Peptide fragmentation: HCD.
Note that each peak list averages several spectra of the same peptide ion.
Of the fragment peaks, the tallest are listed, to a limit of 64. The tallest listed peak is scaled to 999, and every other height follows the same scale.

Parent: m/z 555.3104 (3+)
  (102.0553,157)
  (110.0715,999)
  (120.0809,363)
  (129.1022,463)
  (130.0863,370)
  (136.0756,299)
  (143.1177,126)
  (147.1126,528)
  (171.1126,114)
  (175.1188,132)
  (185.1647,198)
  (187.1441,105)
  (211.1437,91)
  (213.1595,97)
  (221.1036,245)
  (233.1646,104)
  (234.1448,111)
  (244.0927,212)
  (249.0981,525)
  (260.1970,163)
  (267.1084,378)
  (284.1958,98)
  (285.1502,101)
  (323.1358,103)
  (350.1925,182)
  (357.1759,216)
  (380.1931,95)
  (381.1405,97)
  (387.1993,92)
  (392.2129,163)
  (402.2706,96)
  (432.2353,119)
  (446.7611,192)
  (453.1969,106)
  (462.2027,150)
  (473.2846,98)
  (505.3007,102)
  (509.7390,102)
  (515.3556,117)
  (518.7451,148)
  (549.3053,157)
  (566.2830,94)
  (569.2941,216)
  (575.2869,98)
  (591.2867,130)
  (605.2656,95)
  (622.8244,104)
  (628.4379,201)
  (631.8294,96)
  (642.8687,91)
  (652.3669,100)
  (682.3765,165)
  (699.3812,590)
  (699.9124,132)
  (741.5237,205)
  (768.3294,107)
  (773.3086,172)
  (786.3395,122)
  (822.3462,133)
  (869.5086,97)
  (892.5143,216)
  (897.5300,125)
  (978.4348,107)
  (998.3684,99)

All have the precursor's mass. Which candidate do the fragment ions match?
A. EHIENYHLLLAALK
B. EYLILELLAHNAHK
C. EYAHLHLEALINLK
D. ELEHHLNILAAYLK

Best fit: A

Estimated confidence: confident
Peak assignments:
102.0553 a1
110.0715 H immonium
129.1022 y1-H2O
130.0863 y1-NH3
136.0756 Y immonium
147.1126 y1
244.0927 internal-EN
249.0981 b2-H2O
260.1970 y2
267.1084 b2
357.1759 internal-IEN
380.1931 b3
402.2706 y4
453.1969 b7-H2O^2
462.2027 b7^2
509.7390 b8-H2O^2
515.3556 y5
518.7451 b8^2
549.3053 prec-H2O^3
566.2830 b9-H2O^2
575.2869 b9^2
605.2656 b5-H2O
622.8244 b10-H2O^2
628.4379 y6
631.8294 b10^2
642.8687 y11^2
741.5237 y7
768.3294 b6-H2O
786.3395 b6